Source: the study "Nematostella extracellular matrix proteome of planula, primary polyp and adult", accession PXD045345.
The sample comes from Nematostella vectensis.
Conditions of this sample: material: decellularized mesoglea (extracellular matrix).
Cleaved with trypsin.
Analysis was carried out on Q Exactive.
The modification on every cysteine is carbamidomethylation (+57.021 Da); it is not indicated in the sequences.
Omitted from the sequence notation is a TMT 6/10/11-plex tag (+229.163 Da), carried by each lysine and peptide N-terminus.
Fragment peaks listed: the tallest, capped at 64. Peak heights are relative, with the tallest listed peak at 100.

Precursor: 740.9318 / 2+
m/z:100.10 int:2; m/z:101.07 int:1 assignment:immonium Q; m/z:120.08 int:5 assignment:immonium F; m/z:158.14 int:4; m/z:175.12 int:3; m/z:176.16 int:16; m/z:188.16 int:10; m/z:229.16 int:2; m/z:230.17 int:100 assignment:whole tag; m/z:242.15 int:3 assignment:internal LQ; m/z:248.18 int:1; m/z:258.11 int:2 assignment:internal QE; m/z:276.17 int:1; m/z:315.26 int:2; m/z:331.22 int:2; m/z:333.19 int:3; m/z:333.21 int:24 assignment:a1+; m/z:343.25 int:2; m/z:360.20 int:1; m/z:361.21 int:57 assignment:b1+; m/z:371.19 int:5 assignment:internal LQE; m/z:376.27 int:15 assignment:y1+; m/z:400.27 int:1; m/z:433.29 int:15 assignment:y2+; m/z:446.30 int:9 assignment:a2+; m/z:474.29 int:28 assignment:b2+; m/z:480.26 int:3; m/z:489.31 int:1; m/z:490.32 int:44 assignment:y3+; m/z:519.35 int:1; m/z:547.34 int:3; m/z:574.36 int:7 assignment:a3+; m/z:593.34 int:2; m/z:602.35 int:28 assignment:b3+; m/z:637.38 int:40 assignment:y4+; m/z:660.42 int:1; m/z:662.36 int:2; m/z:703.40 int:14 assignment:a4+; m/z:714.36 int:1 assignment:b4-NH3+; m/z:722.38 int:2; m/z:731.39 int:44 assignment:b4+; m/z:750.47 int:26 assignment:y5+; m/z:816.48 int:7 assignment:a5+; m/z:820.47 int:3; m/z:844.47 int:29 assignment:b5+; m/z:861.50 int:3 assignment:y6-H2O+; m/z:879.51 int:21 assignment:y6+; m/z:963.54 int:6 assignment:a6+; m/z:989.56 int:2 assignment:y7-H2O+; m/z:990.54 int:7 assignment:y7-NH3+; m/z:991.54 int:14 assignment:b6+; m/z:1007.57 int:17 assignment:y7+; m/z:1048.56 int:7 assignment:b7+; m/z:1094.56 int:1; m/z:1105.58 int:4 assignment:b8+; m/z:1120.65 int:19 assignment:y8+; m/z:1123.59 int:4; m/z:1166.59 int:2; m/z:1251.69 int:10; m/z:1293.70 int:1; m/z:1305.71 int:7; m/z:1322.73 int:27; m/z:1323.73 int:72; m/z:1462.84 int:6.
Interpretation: MLQELFGGK, 99%
Formula: C62[13C]8H115N13[15N]2O17S | Calculated monoisotopic mass: 1479.8525 Da | Precursor mass error: -2.3 ppm | Intensity explained: 75% | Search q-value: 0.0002 | Order not fixed by the main ion series: none